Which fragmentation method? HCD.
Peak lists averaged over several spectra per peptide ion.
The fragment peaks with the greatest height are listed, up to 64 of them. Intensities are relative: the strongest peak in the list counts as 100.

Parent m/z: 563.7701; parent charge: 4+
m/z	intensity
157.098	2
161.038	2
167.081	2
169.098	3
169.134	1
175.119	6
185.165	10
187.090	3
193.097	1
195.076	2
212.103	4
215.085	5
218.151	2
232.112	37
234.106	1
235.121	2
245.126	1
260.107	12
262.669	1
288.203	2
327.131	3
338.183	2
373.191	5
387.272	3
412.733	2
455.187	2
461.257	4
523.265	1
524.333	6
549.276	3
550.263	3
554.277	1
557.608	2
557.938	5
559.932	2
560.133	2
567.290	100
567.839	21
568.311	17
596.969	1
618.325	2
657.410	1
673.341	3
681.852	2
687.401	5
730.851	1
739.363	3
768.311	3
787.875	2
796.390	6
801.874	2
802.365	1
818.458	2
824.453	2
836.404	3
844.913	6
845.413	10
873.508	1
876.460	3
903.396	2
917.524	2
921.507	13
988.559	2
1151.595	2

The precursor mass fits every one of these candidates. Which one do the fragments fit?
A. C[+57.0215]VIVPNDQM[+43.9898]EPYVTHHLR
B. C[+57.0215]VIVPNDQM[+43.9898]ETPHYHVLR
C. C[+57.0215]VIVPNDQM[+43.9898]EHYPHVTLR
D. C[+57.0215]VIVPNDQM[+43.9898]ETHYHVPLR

B
Matched b and y ions stand at 5 for A, 13 for B, 5 for C and 7 for D.

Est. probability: 99%
Labelled peaks: 232.112 a2, 921.507 y7, 260.107 b2, 175.119 y1, 524.333 y4, 687.401 y5, 373.191 b3, 212.103 int PN, 461.257 y7²⁺, 327.131 int PND, 387.272 y3, 288.203 y2, 1151.595 y9, 824.453 y6, 235.121 int PH, 412.733 y6²⁺, 455.187 int PNDQ, 262.669 y4²⁺